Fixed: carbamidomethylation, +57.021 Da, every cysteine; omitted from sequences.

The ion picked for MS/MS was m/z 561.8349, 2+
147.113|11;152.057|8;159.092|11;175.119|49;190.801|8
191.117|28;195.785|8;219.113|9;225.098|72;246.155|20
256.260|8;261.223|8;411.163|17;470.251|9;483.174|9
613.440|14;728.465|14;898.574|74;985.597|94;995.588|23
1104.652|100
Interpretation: HSGIDIVLIR - 99%
Modifications: none
Theoretical neutral mass: 1121.6557 Da
Bonds covered: 5 of 9
Protein: Isocitrate dehydrogenase [NAD] subunit, mitochondrial (idhg-2, Q95YD8)
Residues: 138-147
Organism: Caenorhabditis elegans
Order not fixed by the main ion series: G3-I4, I6-I9
Peak labels: 175.12 [y1+] | 225.10 [b2+] | 613.44 [y5+] | 728.47 [y6+] | 898.57 [y8+] | 985.60 [y9+]

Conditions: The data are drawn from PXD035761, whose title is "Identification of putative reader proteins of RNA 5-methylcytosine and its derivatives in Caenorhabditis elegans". Sample origin: Caenorhabditis elegans. Recorded for this sample: material: whole worm lysate, RNA bait pulldown; time: gravid adult; medium: NGM plates with E. coli HB101. For digestion, trypsin was used. Data acquired on Q Exactive. Processing: isotope clusters collapsed and converted to charge 1; other peaks left as measured.